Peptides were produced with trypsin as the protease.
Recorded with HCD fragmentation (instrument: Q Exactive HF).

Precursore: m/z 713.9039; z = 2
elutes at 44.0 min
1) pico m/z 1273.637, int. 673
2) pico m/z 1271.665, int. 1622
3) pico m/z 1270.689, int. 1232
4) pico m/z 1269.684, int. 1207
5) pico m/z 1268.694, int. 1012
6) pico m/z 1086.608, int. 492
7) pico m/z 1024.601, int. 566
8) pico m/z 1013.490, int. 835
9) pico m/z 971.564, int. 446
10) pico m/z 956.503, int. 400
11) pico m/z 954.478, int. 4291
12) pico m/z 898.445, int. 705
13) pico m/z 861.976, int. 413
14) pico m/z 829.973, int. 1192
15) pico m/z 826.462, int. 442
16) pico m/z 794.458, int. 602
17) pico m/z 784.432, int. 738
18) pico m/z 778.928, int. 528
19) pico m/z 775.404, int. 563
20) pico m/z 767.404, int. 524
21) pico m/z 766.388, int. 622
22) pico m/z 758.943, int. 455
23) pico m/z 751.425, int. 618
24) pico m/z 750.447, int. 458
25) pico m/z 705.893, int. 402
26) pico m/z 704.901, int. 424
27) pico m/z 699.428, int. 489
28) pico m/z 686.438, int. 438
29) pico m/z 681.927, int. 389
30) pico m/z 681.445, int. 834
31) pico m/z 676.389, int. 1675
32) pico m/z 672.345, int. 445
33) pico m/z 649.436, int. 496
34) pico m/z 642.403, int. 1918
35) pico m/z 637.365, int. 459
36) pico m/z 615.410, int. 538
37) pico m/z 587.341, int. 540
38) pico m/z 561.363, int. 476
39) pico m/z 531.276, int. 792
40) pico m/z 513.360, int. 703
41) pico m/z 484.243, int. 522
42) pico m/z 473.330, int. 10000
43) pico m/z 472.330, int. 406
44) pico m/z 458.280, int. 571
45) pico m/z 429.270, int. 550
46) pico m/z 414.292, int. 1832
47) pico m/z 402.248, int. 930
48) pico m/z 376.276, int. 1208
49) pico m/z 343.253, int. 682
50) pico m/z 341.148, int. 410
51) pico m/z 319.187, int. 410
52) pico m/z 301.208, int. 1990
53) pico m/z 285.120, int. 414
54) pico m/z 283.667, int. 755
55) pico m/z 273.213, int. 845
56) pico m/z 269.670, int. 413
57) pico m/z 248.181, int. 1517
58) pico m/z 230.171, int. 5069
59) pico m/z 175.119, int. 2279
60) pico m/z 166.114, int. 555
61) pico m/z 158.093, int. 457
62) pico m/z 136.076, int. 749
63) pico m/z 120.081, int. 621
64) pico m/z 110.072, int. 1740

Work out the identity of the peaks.
immonium F = 120.081, immonium Y = 136.076, tag ion = 230.171, a1 = 273.213, b1 = 301.208, y1 = 376.276, b2 = 414.292, y2 = 473.330, b3 = 561.363, b4 = 676.389, precursor-H2O^2+ = 704.901, y4 = 751.425, b6 = 954.478

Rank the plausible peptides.
  [+229.1629]-ALFDYDPK[+229.1629], probability 99%

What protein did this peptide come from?
MAGUK p55 subfamily member 7 (Mpp7, Q5U2Y3), residues 235 to 242.

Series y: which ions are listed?
y1, y2 and y4.

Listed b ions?
b1, b2, b3, b4 and b6.